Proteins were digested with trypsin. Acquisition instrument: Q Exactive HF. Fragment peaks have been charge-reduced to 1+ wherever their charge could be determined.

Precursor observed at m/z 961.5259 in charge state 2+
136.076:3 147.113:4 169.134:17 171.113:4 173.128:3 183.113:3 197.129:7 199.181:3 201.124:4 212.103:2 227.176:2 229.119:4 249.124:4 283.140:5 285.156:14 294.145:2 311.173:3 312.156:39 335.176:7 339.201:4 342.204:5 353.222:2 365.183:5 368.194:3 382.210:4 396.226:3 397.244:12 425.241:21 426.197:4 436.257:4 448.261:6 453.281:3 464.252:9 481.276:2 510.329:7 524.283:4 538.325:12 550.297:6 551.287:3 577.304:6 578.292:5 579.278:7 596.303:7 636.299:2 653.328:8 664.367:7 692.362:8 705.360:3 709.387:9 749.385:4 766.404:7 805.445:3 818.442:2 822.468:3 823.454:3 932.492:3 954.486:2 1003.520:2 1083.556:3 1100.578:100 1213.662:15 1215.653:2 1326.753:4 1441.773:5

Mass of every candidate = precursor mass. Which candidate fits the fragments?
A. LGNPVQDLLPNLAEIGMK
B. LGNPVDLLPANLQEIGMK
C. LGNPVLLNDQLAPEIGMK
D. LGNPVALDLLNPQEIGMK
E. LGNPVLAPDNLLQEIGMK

B. Match counts for b and y ions: 9 for A, 19 for B, 10 for C, 10 for D and 11 for E.

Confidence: firm
Peaks accounted for: 1100.578: y10+ | 312.156: int. PVD | 425.241: int. PVDL | 169.134: int. PV-CO | 1213.662: y11+ | 285.156: b3+ | 538.325: int. PVDLL | 464.252: b5-NH3+ | 709.387: b7+ | 692.362: b7-NH3+ | 653.328: int. PANLQE | 335.176: y3+ | 579.278: b6-NH3+ | 596.303: b6+ | 197.129: int. PV | 448.261: y4+ | 577.304: y5+ | 578.292: b6-H2O+ | 283.140: int. PAN | 365.183: b4-NH3+ | 1441.773: y13+ | 342.204: int. DLL | 524.283: int. PANLQ | 171.113: b2+ | 1326.753: y12+ | 147.113: y1+ | 382.210: b4+ | 201.124: int. DL-CO | 229.119: int. DL | 426.197: int. NPVD | 705.360: y6+ | 805.445: b8-NH3+ | 822.468: b8+ | 396.226: int. LPAN | 368.194: int. GNPV | 1083.556: y10-NH3+ | 932.492: y8+ | 199.181: int. LL-CO | 453.281: a5+ | 311.173: int. NPV | 227.176: int. LL | 818.442: y7+ | 481.276: b5+ | 212.103: int. NP | 1003.520: y9+